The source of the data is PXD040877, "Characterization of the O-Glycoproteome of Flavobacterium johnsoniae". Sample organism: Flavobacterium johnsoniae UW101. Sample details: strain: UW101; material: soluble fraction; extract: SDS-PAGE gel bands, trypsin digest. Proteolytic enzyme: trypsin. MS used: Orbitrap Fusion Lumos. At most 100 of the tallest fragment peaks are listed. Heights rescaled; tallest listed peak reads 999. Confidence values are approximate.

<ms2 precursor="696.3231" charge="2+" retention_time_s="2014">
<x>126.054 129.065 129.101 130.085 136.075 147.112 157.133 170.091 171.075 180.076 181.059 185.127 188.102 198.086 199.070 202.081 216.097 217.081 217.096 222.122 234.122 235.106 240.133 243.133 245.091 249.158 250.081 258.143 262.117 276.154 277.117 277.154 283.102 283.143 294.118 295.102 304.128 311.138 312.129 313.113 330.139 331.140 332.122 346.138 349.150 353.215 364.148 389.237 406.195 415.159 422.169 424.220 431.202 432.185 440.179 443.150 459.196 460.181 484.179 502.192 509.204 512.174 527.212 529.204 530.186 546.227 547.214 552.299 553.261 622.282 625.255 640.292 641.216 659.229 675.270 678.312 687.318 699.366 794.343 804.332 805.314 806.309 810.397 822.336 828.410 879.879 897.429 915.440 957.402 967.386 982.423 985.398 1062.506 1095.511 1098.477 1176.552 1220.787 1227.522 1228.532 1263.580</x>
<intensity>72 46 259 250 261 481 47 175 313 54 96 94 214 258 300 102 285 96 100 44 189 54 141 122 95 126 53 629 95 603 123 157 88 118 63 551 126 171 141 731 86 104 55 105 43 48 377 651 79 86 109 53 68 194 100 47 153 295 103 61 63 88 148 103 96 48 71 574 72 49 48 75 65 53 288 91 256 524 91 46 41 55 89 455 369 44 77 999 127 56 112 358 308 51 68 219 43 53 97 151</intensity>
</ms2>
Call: QSNFSEFYLEK
Certainty: 0.99
Chemical formula: C64H90N14O21; Precursor error: -6.4 ppm; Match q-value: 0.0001; Species: Flavobacterium johnsoniae; Neutral mass: 1390.632 Da
Peak annotations:
ion	m/z
y1	147.112
y2	276.154
y3	389.237
y4	552.299
y5	699.366
y6	828.410
y7	915.440
y8	1062.506
y9	1176.552
y10	1263.580
b2	216.097
b3	330.139
y1-H2O	129.101
y1-NH3	130.085
y2-H2O	258.143
y6-H2O	810.397
y6-NH3++	406.195
y7-H2O	897.429
b2-H2O	198.086
b2-NH3	199.070
b3-H2O	312.129
b3-NH3	313.113
b4-H2O	459.196
b4-NH3	460.181
b5-H2O	546.227
b5-NH3	547.214
b6-H2O	675.270
b7-H2O	822.336
b8-H2O	985.398
b9-H2O	1098.477
b10-H2O	1227.522
a2	188.102
parent-H2O++	687.318
internal-SN	202.081
internal-SE	217.081
internal-FS-H2O	217.096
internal-NF-CO	234.122
internal-FS	235.106
internal-LE	243.133
internal-YL-CO	249.158
internal-NF	262.117
internal-EF	277.117
internal-YL	277.154
internal-FY-CO	283.143
internal-FY	311.138
internal-SNF-H2O	331.140
internal-FSE-H2O	346.138
internal-SNF	349.150
internal-FSE	364.148
internal-EFY-H2O	422.169
internal-FYL	424.220
internal-EFY	440.179
internal-SEFY	527.212
internal-EFYL	553.261
Imm-Y	136.075